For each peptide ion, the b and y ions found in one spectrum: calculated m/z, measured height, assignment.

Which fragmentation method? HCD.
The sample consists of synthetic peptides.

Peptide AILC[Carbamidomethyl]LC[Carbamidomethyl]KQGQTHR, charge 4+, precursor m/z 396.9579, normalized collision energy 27
* 175.119 : 639 (y_1)
* 185.128 : 180 (b_2)
* 207.116 : 340 (y_3^2)
* 271.146 : 60 (y_4^2)
* 312.178 : 150 (y_2)
* 413.226 : 410 (y_3)
* 427.733 : 180 (y_7^2)
* 429.873 : 220 (y_10^3)
* 467.568 : 310 (y_11^3)
* 505.262 : 140 (y_12^3)
* 507.749 : 480 (y_8^2)
* 522.770 : 160 (b_9^2)
* 541.284 : 320 (y_4)
* 564.291 : 869 (y_9^2)
* 598.306 : 230 (y_5)
* 644.306 : 999 (y_10^2)
* 700.848 : 60 (y_11^2)
* 726.364 : 210 (y_6)
* 854.459 : 140 (y_7)
* 1014.490 : 60 (y_8)

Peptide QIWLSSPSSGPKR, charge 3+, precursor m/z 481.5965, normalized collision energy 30
* 175.119 : 100 (y_1)
* 229.148 : 10 (y_4^2)
* 242.150 : 120 (b_2)
* 272.664 : 40 (y_5^2)
* 316.180 : 30 (y_6^2)
* 364.706 : 999 (y_7^2)
* 400.267 : 50 (y_3)
* 408.222 : 350 (y_8^2)
* 428.229 : 40 (b_3)
* 451.738 : 519 (y_9^2)
* 457.288 : 110 (y_4)
* 508.280 : 320 (y_10^2)
* 544.320 : 230 (y_5)
* 601.320 : 260 (y_11^2)
* 631.352 : 260 (y_6)
* 657.862 : 10 (y_12^2)
* 728.405 : 490 (y_7)
* 815.437 : 150 (y_8)
* 902.469 : 480 (y_9)
* 1015.553 : 70 (y_10)

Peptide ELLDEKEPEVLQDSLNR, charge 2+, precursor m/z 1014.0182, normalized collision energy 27
* 175.119 : 20 (y_1)
* 243.134 : 60 (b_2)
* 289.162 : 20 (y_2)
* 356.218 : 10 (b_3)
* 402.246 : 10 (y_3)
* 471.245 : 50 (b_4)
* 489.278 : 150 (y_4)
* 585.809 : 20 (y_10^2)
* 600.288 : 70 (b_5)
* 604.305 : 50 (y_5)
* 714.378 : 100 (y_12^2)
* 728.383 : 60 (b_6)
* 732.363 : 60 (y_6)
* 769.883 : 50 (b_13^2)
* 778.899 : 250 (y_13^2)
* 836.413 : 110 (y_14^2)
* 845.448 : 110 (y_7)
* 857.425 : 350 (b_7)
* 892.955 : 140 (y_15^2)
* 944.516 : 50 (y_8)
* 949.497 : 70 (y_16^2)
* 1073.559 : 20 (y_9)
* 1083.520 : 20 (b_9)
* 1170.611 : 999 (y_10)
* 1182.589 : 40 (b_10)
* 1295.673 : 20 (b_11)
* 1299.654 : 340 (y_11)
* 1423.731 : 10 (b_12)
* 1427.749 : 120 (y_12)
* 1538.758 : 60 (b_13)
* 1556.792 : 50 (y_13)
* 1671.818 : 60 (y_14)
* 1784.902 : 20 (y_15)

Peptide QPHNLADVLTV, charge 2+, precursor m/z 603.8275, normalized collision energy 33
* 110.071 : 50 (imm. H)
* 118.086 : 130 (y_1)
* 219.134 : 999 (y_2)
* 332.218 : 30 (y_3)
* 363.178 : 40 (b_3)
* 388.688 : 160 (b_7^2)
* 438.222 : 70 (b_8^2)
* 477.220 : 20 (b_4)
* 545.288 : 60 (b_10^2)
* 590.305 : 40 (b_5)
* 661.342 : 60 (b_6)
* 776.369 : 440 (b_7)
* 875.437 : 719 (b_8)
* 988.521 : 210 (b_9)
* 1089.569 : 10 (b_10)

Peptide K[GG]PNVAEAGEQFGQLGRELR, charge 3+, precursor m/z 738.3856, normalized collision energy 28
* 175.119 : 40 (y_1)
* 288.203 : 150 (y_2)
* 340.198 : 230 (b_2)
* 454.241 : 90 (b_3)
* 553.309 : 190 (b_4)
* 602.333 : 70 (y_10^2)
* 624.346 : 60 (b_5)
* 666.855 : 10 (y_11^2)
* 695.365 : 100 (y_12^2)
* 730.884 : 240 (y_13^2)
* 753.389 : 40 (b_6)
* 795.405 : 230 (y_14^2)
* 830.924 : 779 (y_15^2)
* 880.458 : 260 (y_16^2)
* 881.448 : 30 (b_8)
* 937.479 : 769 (y_17^2)
* 963.477 : 110 (b_17^2)
* 986.006 : 999 (y_18^2)
* 1010.490 : 30 (b_9)
* 1020.019 : 30 (b_18^2)

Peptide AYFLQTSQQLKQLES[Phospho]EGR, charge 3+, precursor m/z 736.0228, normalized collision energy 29
* 175.119 : 120 (y_1)
* 232.140 : 110 (y_2)
* 235.108 : 999 (b_2)
* 361.183 : 80 (y_3)
* 382.176 : 789 (b_3)
* 495.260 : 130 (b_4)
* 513.734 : 130 (y_8^2)
* 528.181 : 80 (y_4)
* 741.851 : 400 (y_12^2)
* 792.375 : 709 (y_13^2)
* 856.404 : 519 (y_14^2)
* 912.946 : 839 (y_15^2)
* 923.443 : 100 (b_15^2)
* 986.480 : 450 (y_16^2)

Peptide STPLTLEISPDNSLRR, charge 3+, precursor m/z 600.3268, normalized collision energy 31
* 175.119 : 50 (y_1)
* 189.087 : 80 (b_2)
* 323.193 : 80 (y_5^2)
* 429.233 : 30 (y_7^2)
* 472.749 : 70 (y_8^2)
* 529.291 : 180 (y_9^2)
* 593.812 : 250 (y_10^2)
* 645.379 : 70 (y_5)
* 650.354 : 290 (y_11^2)
* 700.878 : 999 (y_12^2)
* 757.420 : 300 (y_13^2)
* 805.947 : 669 (y_14^2)
* 944.491 : 10 (y_8)

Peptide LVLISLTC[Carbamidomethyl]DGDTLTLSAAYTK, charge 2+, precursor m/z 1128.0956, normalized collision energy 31
* 147.113 : 110 (y_1)
* 213.160 : 999 (b_2)
* 248.160 : 180 (y_2)
* 326.244 : 869 (b_3)
* 411.224 : 210 (y_3)
* 482.261 : 100 (y_4)
* 526.360 : 70 (b_5)
* 553.298 : 110 (y_5)
* 640.330 : 460 (y_6)
* 753.414 : 270 (y_7)
* 854.462 : 330 (y_8)
* 967.546 : 200 (y_9)
* 1068.594 : 80 (y_10)
* 1240.642 : 250 (y_12)
* 1355.669 : 260 (y_13)
* 1616.747 : 340 (y_15)
* 1729.831 : 100 (y_16)
* 1816.863 : 230 (y_17)

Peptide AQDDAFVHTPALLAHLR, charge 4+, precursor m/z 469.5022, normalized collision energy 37
* 175.119 : 280 (y_1)
* 200.103 : 210 (b_2)
* 213.135 : 230 (y_3^2)
* 248.653 : 130 (y_4^2)
* 288.203 : 210 (y_2)
* 305.195 : 90 (y_5^2)
* 315.130 : 20 (b_3)
* 361.737 : 40 (y_6^2)
* 376.893 : 30 (y_10^3)
* 397.256 : 20 (y_7^2)
* 425.262 : 430 (y_3)
* 445.782 : 90 (y_8^2)
* 482.617 : 10 (y_13^3)
* 496.299 : 999 (y_4)
* 564.835 : 30 (y_10^2)
* 609.383 : 629 (y_5)
* 722.467 : 220 (y_6)
* 793.504 : 150 (y_7)
* 890.557 : 629 (y_8)
* 991.605 : 130 (y_9)
* 1128.664 : 30 (y_10)

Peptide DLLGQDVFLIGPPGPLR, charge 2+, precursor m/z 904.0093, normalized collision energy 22
* 175.119 : 20 (y_1)
* 229.118 : 80 (b_2)
* 342.202 : 60 (b_3)
* 385.256 : 10 (y_3)
* 399.224 : 30 (b_4)
* 527.282 : 50 (b_5)
* 539.330 : 30 (y_5)
* 636.383 : 619 (y_6)
* 642.309 : 60 (b_6)
* 693.404 : 999 (y_7)
* 704.901 : 10 (y_13^2)
* 733.412 : 50 (y_14^2)
* 741.378 : 120 (b_7)
* 789.954 : 60 (y_15^2)
* 806.488 : 190 (y_8)
* 888.446 : 80 (b_8)
* 919.572 : 120 (y_9)
* 1001.530 : 150 (b_9)
* 1066.641 : 180 (y_10)
* 1114.614 : 220 (b_10)
* 1165.709 : 40 (y_11)
* 1171.636 : 140 (b_11)
* 1280.736 : 70 (y_12)
* 1408.795 : 20 (y_13)
* 1465.816 : 40 (y_14)

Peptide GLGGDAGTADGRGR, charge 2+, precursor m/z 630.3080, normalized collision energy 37
* 171.113 : 130 (b_2)
* 175.119 : 50 (y_1)
* 228.134 : 50 (b_3)
* 232.140 : 70 (y_2)
* 285.156 : 10 (b_4)
* 366.691 : 40 (y_7^2)
* 395.202 : 60 (y_8^2)
* 400.183 : 40 (b_5)
* 430.720 : 999 (y_9^2)
* 445.263 : 360 (y_4)
* 471.220 : 30 (b_6)
* 488.234 : 30 (y_10^2)
* 516.745 : 50 (y_11^2)
* 528.241 : 20 (b_7)
* 545.255 : 220 (y_12^2)
* 560.290 : 20 (y_5)
* 601.797 : 50 (y_13^2)
* 629.289 : 10 (b_8)
* 631.327 : 30 (y_6)
* 732.375 : 10 (y_7)
* 789.396 : 30 (y_8)
* 815.353 : 40 (b_10)
* 860.433 : 20 (y_9)
* 1028.476 : 20 (b_12)
* 1085.497 : 10 (b_13)
* 1089.503 : 20 (y_12)

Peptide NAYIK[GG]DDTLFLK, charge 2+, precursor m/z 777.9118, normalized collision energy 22
* 147.113 : 170 (y_1)
* 186.087 : 130 (b_2)
* 260.197 : 190 (y_2)
* 349.151 : 420 (b_3)
* 407.265 : 110 (y_3)
* 462.235 : 160 (b_4)
* 603.840 : 240 (y_9^2)
* 621.397 : 60 (y_5)
* 685.372 : 999 (y_10^2)
* 704.373 : 110 (b_5)
* 720.890 : 410 (y_11^2)
* 736.424 : 60 (y_6)
* 851.451 : 230 (y_7)
* 1035.474 : 70 (b_8)
* 1093.589 : 460 (y_8)
* 1148.558 : 110 (b_9)
* 1206.673 : 390 (y_9)
* 1295.627 : 140 (b_10)
* 1369.736 : 180 (y_10)
* 1408.711 : 110 (b_11)

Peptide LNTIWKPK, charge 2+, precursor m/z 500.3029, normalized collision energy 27
* 147.113 : 50 (y_1)
* 228.134 : 759 (b_2)
* 244.166 : 460 (y_2)
* 329.182 : 440 (b_3)
* 372.261 : 210 (y_3)
* 386.739 : 120 (y_6^2)
* 442.266 : 70 (b_4)
* 443.761 : 420 (y_7^2)
* 558.340 : 889 (y_4)
* 628.345 : 50 (b_5)
* 671.424 : 430 (y_5)
* 756.440 : 10 (b_6)
* 772.472 : 999 (y_6)
* 853.493 : 20 (b_7)
* 886.515 : 240 (y_7)

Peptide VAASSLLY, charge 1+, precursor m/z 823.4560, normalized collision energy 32
* 171.113 : 753 (b_2)
* 182.081 : 110 (y_1)
* 242.150 : 766 (b_3)
* 295.165 : 602 (y_2)
* 329.182 : 438 (b_4)
* 408.249 : 82 (y_3)
* 416.214 : 465 (b_5)
* 529.298 : 999 (b_6)
* 642.382 : 233 (b_7)